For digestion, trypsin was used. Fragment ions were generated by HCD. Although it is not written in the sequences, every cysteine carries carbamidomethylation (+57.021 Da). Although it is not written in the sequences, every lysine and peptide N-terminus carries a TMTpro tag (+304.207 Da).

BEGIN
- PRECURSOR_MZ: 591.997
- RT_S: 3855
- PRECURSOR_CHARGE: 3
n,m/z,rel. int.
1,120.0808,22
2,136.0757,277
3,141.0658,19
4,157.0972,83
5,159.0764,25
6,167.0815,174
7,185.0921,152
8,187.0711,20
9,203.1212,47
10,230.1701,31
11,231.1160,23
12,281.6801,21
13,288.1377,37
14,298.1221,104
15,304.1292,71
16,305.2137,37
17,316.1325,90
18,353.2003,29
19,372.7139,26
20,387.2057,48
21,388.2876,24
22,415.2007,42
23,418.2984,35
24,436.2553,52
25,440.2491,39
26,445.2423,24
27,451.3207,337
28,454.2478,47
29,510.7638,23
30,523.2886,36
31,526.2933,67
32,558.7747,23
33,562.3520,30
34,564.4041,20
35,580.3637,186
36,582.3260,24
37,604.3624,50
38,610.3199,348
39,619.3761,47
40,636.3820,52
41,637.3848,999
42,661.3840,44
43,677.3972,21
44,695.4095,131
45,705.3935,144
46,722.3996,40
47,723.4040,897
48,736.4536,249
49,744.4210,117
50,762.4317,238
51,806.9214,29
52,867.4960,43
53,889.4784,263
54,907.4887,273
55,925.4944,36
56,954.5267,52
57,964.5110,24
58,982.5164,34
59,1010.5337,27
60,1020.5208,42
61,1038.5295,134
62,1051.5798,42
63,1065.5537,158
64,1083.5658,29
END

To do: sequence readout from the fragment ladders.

The neutral mass calculated from the precursor m/z 591.997 and charge 3+ is 1772.969 Da.

y series from the C-terminal end, starting value H2O + H+ (19.018):
y1 451.3207: +432.3029 = K(+304.21)
y2 580.3637: +129.0430 = E
y3 637.3848: +57.0211 = G
y4 736.4536: +99.0688 = V
y5 867.4960: +131.0424 = M
y6 954.5267: +87.0307 = S
y7 1051.5798: +97.0531 = P
Delta mass, final y ion to intact peptide (MH+): 722.40 = a gap, not read here

b series, read from the N-terminus, starting from a proton (1.007):
b1 436.2553: +435.2480 = M with the terminal +304.21
b2 523.2886: +87.0333 = S
b3 610.3199: +87.0313 = S
b4 723.4040: +113.0841 = L/I
b6 907.4887: +184.0847 = perhaps P + S (order unknown)
b7 1038.5295: +131.0408 = M

Match: MSSIPSMVGEK, calculated mass 1772.966 Da. The ladders do not distinguish L from I.

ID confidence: 99%
Ion assignments:
157.10,int(VG)
159.08,int(GE-CO)
167.08,int(PS-H2O)
185.09,int(PS)
187.07,int(GE)
203.12,int(MV-CO)
231.12,int(MV)
281.68,y2-H2O 2+
288.14,int(MVG)
298.12,int(PSM-H2O)
305.21,whole tag
316.13,int(PSM)
415.20,int(PSMV)
436.26,b1
451.32,y1
523.29,b2
526.29,y7 2+
562.35,y2-H2O
580.36,y2
582.33,a3
610.32,b3
619.38,y3-H2O
637.38,y3
695.41,a4
705.39,b4-H2O
723.40,b4
736.45,y4
867.50,y5
889.48,b6-H2O
907.49,b6
954.53,y6
1010.53,a7
1020.52,b7-H2O
1038.53,b7
1051.58,y7